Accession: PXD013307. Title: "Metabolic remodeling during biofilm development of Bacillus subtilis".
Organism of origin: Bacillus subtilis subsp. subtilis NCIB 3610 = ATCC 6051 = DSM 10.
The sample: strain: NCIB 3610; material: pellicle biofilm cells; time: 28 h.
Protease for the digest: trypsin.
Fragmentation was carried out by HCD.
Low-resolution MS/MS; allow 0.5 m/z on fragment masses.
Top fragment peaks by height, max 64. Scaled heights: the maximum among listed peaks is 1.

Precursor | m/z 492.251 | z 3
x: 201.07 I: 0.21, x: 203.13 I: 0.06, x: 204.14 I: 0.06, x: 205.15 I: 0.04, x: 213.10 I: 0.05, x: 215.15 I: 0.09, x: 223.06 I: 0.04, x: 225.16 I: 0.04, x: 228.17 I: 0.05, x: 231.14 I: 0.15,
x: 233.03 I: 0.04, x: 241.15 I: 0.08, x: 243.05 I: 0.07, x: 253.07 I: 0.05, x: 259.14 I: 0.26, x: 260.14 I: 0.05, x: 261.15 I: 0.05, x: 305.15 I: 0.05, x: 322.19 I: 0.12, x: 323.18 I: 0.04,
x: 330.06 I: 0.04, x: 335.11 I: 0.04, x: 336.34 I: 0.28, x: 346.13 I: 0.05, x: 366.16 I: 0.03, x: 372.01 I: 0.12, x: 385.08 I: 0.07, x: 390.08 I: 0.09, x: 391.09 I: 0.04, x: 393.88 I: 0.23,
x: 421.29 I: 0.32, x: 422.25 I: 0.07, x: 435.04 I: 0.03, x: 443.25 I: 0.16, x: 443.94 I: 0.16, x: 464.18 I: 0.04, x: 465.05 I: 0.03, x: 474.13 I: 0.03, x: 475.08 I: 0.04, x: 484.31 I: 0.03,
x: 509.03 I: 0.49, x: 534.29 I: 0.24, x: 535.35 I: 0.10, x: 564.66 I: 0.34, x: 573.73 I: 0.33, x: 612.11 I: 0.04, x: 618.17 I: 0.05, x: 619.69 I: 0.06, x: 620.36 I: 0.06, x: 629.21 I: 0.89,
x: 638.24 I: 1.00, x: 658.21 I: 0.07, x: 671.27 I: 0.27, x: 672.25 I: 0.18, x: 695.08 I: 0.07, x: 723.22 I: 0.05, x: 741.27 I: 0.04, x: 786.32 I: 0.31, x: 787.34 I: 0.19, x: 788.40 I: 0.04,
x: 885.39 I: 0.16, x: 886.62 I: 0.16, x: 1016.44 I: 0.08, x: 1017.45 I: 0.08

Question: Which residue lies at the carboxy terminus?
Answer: R, that is, arginine.

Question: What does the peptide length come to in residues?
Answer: Residue count: 12.

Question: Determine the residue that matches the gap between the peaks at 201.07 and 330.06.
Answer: Gap: 128.99 | Match: glutamate (E) | Residue mass: 129.04

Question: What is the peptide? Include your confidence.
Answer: SLEEMVDHIVFR, probability 0.99

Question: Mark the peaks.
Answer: y10²⁺ = 638.24 | y8²⁺ = 509.03 | y9²⁺ = 573.73 | y3 = 421.29 | y6 = 786.32 | y5²⁺ or b6-H2O²⁺ = 336.34 | y5 = 671.27 | y4 = 534.29 | y6²⁺ or b7-H2O²⁺ = 393.88 | b2 = 201.07 | y6 iso1 = 787.34 | y7 = 885.39 | y7²⁺ = 443.25 | y2 = 322.19 | y4 iso1 = 535.35 | y8 = 1016.44 | y3 iso1 = 422.25 | y2-NH3 = 305.15 | b3 = 330.06